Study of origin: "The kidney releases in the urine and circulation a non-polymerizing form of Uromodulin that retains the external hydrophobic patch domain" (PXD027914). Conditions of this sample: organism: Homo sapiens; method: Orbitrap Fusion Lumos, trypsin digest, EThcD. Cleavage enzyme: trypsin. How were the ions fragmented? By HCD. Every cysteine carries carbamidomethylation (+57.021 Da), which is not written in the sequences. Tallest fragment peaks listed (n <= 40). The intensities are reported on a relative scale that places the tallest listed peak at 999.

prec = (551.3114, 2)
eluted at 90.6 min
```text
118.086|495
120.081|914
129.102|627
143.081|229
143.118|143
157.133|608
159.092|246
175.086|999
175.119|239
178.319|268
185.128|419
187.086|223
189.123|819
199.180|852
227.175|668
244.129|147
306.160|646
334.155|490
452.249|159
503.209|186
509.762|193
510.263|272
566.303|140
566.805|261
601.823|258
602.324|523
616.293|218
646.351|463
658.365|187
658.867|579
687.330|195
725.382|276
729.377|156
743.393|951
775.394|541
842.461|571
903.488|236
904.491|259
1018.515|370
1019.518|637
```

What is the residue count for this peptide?
It has 11 residues.

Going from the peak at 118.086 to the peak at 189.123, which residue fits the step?
Gap: 71.037 | Match: alanine (A) | Residue mass: 71.037

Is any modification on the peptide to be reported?
None to report.

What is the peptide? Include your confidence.
IILSDSNVAAV [confident, 99%]

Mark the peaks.
743.39 = b7; 199.18 = a2; 189.12 = y2; 227.18 = b2; 842.46 = b8; 118.09 = y1; 725.38 = b7-H2O

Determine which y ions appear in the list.
y1 and y2.

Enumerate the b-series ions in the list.
b2, b7 and b8.